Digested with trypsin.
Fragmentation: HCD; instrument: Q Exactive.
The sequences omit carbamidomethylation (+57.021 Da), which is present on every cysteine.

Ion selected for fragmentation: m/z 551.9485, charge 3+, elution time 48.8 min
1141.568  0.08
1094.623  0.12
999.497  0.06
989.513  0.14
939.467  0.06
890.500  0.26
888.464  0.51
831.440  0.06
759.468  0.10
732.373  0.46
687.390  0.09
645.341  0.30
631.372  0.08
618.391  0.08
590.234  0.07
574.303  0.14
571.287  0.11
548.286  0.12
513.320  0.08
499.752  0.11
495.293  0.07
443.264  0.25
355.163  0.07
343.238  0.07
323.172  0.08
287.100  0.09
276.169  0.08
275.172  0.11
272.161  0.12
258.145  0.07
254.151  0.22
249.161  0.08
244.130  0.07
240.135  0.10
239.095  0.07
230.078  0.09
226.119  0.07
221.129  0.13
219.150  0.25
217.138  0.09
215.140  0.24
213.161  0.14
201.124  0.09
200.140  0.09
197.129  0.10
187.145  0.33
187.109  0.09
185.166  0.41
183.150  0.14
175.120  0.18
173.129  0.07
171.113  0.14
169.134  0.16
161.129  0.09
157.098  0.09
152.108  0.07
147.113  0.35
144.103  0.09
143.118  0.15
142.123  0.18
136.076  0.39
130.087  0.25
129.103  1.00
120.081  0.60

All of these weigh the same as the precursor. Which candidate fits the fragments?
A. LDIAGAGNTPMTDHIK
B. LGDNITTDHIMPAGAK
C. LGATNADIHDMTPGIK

Option B: LGDNITTDHIMPAGAK.

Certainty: 0.99
Fragment annotation: y1-H2O (129.103); y1-NH3 (130.087); a2 (143.118); y1 (147.113); b2 (171.113); y2-H2O (200.140); y2-NH3 (201.124); a3 (258.145); y3 (275.172); y5 (443.264); y11^2+ (571.287); y6 (574.303); y7 (687.390); y9 (939.467); y11 (1141.568)